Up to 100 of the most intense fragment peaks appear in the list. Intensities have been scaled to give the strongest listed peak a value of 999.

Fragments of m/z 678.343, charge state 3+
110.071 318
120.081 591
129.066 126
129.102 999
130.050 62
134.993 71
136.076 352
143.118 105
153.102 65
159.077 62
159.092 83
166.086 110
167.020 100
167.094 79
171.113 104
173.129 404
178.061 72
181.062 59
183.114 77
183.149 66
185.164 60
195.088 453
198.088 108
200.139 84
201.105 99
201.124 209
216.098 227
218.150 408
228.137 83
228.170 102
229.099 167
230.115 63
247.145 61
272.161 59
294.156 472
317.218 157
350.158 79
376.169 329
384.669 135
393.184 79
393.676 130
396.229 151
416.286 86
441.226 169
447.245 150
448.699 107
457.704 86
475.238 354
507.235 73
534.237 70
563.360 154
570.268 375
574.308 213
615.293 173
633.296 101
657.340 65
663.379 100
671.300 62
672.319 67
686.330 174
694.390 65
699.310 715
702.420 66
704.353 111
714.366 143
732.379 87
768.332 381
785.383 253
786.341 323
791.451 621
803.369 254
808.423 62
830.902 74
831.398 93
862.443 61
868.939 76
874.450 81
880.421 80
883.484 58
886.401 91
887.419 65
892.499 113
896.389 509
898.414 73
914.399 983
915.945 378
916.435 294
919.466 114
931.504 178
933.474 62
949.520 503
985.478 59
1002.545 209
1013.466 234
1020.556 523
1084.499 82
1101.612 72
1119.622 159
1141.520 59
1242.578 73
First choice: GHVFEESQVAGTPMFVVKA
Reliability: 99%
Runners-up: none in contention
Theoretical neutral mass: 2032.0088 Da | Share of listed intensity explained: 68% | Backbone bonds with an ion: 16 of 18 | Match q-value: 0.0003 | From protein: Elongation factor 2 (EEF2, P13639) | Residues: 768-786 | Precursor neutral mass: 2032.007 Da | Order not fixed by the main ion series: G1-H2, K18-A19
Marked peaks:
H immonium	110.071
F immonium	120.081
int. AG	129.066
int. VA-CO	143.118
int. GT	159.077
a2	167.094
int. VA	171.113
b2	195.088
int. SQ-H2O	198.088
y2-H2O	200.139
int. PM-CO	201.105
y2-NH3	201.124
int. SQ	216.098
y2	218.150
int. QV	228.137
int. VK	228.170
int. PM	229.099
int. AGT	230.115
int. VF	247.145
b3	294.156
y3	317.218
b6(2+)	350.158
int. PMF	376.169
b7-H2O(2+)	384.669
b7(2+)	393.676
y7(2+)	396.229
y4	416.286
b4	441.226
b8-H2O(2+)	448.699
b8(2+)	457.704
int. PMFV	475.238
b9(2+)	507.235
b10-NH3(2+)	534.237
y5	563.360
b5	570.268
int. PMFVV	574.308
y6	694.390
b6	699.310
y14(2+)	732.379
b7-H2O	768.332
b7	786.341
y7	791.451
a8	886.401
y8	892.499
b8-H2O	896.389
b8	914.399
y9-H2O	931.504
y9	949.520
a9	985.478
y10-H2O	1002.545
b9	1013.466
y10	1020.556
b10	1084.499
y11-H2O	1101.612
y11	1119.622
b11	1141.520
b12	1242.578

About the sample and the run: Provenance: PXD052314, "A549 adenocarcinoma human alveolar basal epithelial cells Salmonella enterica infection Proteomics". Species in the dataset: Escherichia coli and Homo sapiens. Protease digestion: not performed. Run on Orbitrap Exploris 480, fragmented with HCD.